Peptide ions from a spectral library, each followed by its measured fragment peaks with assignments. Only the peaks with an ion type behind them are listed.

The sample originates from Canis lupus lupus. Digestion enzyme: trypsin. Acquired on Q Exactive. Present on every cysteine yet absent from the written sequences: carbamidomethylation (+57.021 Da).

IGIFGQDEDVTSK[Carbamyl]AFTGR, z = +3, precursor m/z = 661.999
m/z: 171.11 | I: 203 = b2
m/z: 175.12 | I: 152 = y1
m/z: 232.14 | I: 165 = y2
m/z: 284.20 | I: 121 = b3
m/z: 333.19 | I: 234 = y3
m/z: 480.25 | I: 531 = y4
m/z: 551.29 | I: 999 = y5
m/z: 705.36 | I: 127 = y6-NH3
m/z: 722.39 | I: 148 = y6
m/z: 792.40 | I: 291 = y7-NH3
m/z: 809.43 | I: 314 = y7
m/z: 893.45 | I: 212 = y8-NH3
m/z: 910.48 | I: 311 = y8
m/z: 975.44 | I: 404 = b9
Match confidence: strong

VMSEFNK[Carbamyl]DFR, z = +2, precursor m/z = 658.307
m/z: 104.05 | I: 162 = M immonium
m/z: 120.08 | I: 110 = F immonium
m/z: 175.12 | I: 97 = y1
m/z: 189.09 | I: 83 = int. SE-CO
m/z: 203.12 | I: 999 = a2
m/z: 217.08 | I: 134 = int. SE
m/z: 219.08 | I: 55 = int. MS
m/z: 231.12 | I: 269 = b2
m/z: 300.14 | I: 45 = b3-H2O
m/z: 318.15 | I: 68 = b3
m/z: 322.19 | I: 533 = y2
m/z: 437.21 | I: 135 = y3
m/z: 608.32 | I: 54 = y4
m/z: 705.33 | I: 89 = y5-NH3
m/z: 722.36 | I: 152 = y5
m/z: 852.40 | I: 126 = y6-NH3
m/z: 869.43 | I: 220 = y6
m/z: 981.45 | I: 65 = y7-NH3
m/z: 998.47 | I: 101 = y7
m/z: 1068.47 | I: 379 = y8-NH3
m/z: 1085.50 | I: 473 = y8
m/z: 1199.52 | I: 56 = y9-NH3
m/z: 1216.55 | I: 57 = y9
Match confidence: strong

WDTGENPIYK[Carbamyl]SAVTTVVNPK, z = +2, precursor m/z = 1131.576
m/z: 159.09 | I: 256 = W immonium
m/z: 226.15 | I: 177 = y2-H2O
m/z: 244.17 | I: 741 = y2
m/z: 288.12 | I: 149 = int. TGE
m/z: 302.11 | I: 182 = b2
m/z: 325.19 | I: 146 = int. NPI
m/z: 358.21 | I: 614 = y3
m/z: 402.16 | I: 174 = int. TGEN
m/z: 403.16 | I: 224 = b3
m/z: 457.28 | I: 330 = y4
m/z: 556.34 | I: 180 = y5
m/z: 589.22 | I: 223 = b5
m/z: 657.39 | I: 197 = y6
m/z: 686.24 | I: 325 = b6-NH3
m/z: 703.26 | I: 420 = b6
m/z: 758.44 | I: 509 = y7
m/z: 857.51 | I: 249 = y8
m/z: 896.38 | I: 152 = b8-NH3
m/z: 913.40 | I: 185 = b8
m/z: 928.54 | I: 302 = y9
m/z: 1015.58 | I: 999 = y10
m/z: 1076.46 | I: 200 = b9
m/z: 1169.65 | I: 165 = y11-NH3
m/z: 1186.68 | I: 488 = y11
m/z: 1332.72 | I: 217 = y12-NH3
m/z: 1349.74 | I: 602 = y12
m/z: 1542.83 | I: 179 = y14-NH3
m/z: 1559.87 | I: 700 = y14
m/z: 1673.90 | I: 160 = y15
Match confidence: strong